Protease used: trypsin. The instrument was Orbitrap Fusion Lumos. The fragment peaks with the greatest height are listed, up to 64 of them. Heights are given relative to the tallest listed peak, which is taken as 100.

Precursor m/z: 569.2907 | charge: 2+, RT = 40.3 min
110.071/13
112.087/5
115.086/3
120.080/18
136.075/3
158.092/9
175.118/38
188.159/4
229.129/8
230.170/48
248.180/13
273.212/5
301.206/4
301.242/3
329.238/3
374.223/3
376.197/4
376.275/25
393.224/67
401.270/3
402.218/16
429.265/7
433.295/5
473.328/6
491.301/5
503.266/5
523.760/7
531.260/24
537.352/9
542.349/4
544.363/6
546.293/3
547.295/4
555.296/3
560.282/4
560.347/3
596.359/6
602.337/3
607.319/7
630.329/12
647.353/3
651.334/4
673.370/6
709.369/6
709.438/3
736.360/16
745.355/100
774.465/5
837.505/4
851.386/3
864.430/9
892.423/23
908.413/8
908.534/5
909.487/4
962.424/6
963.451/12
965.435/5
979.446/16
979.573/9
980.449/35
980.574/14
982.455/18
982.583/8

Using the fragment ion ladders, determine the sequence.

The neutral mass of the precursor (m/z 569.2907, 2+) is 1136.567 Da.

y fragments, read from the C-terminus, starting with one water and one proton (19.018):
y1 175.118: +156.100 = R
y3 393.224: +218.106 = a gap that may be A + F (this step gives no order)
y5 607.319: +214.095 = a gap that may be D + V (this step gives no order)
y6 736.360: +129.041 = E
y7 851.386: +115.026 = D
Last y -> MH+ (whole peptide): 286.19 = G with the terminal +229.16

b ions read from the N-terminal end; the starting point is a proton (1.007):
b2 402.218: +401.211 = a gap that may be D + G, after taking off the terminal +229.16 (this step gives no order)
b3 531.260: +129.042 = E
b4 630.329: +99.069 = V
b5 745.355: +115.026 = D
b6 892.423: +147.068 = F
b7 963.451: +71.028 = A
Step from the final b ion to the whole peptide (MH+ - H2O): 156.11 = R

Answer: the peptide is [+229.1629]-GDEVDFAR, with calculated mass 1136.566 Da.

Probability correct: 0.99
Fragment ions: 112.087 imm(R-NH3), 120.080 imm(F), 158.092 y1-NH3, 175.118 y1, 229.129 y2-NH3, 230.170 intact tag, 374.223 a2, 376.197 y3-NH3, 393.224 y3, 402.218 b2, 503.266 a3, 531.260 b3, 560.282 p-H2O²⁺, 602.337 a4, 607.319 y5, 630.329 b4, 736.360 y6, 745.355 b5, 851.386 y7, 864.430 a6, 892.423 b6, 963.451 b7